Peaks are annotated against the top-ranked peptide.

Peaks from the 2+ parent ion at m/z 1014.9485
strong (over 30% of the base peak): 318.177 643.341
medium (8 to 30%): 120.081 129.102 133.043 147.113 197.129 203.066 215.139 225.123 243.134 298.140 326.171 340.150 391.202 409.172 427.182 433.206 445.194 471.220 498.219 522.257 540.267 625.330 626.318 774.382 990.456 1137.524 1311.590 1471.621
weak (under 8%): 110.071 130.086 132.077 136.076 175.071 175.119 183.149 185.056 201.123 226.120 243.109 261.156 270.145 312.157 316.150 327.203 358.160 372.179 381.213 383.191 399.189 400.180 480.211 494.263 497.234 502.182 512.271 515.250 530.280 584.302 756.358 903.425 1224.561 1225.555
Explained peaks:
120.081  imm F
129.102  y(1)-H2O+
130.086  y(1)-NH3+
133.043  imm C(cam)
147.113  y(1)+
175.071  internal SS
185.056  internal DS-H2O
201.123  internal SL
203.066  internal DS
215.139  a(2)+
225.123  b(2)-H2O+
243.134  b(2)+
261.156  y(2)+
298.140  internal IDS-H2O
316.150  internal IDS
318.177  y(3)+
326.171  internal PLD
340.150  b(3)-H2O+
358.160  b(3)+
383.191  internal PLDG
400.180  internal LDGN
409.172  internal SSFS
427.182  b(4)-H2O+
433.206  y(4)+
445.194  b(4)+
497.234  internal PLDGN
540.267  b(5)-H2O+
625.330  y(6)-H2O+
626.318  y(6)-NH3+
643.341  y(6)+
774.382  y(7)+
903.425  y(8)+
990.456  y(9)+
1137.524  y(10)+
1224.561  y(11)+
1225.555  y(11)+ iso1
1311.590  y(12)+
1471.621  y(13)+
Peptide call: EIDSLC[Carbamidomethyl]SSFSEMPLDGNK
Confidence: high, 99%
Mods: carbamidomethylation on C6
Precursor error: +0.4 ppm
Share of listed intensity explained: 76%
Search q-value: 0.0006
Residues whose order the peaks leave open: E1-I2, P13-L14

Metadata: The study's record names Spodoptera frugiperda and Trichoplusia ni. The sample: strain: Sf21; material: cells; extract: tryptic peptides, high pH reversed-phase prefractionated; method: MaxQuant Andromeda peak list, HCD FTMS. Proteolysis was carried out with trypsin. Fragment m/z values are singly charged equivalents where a charge could be assigned, and as recorded otherwise.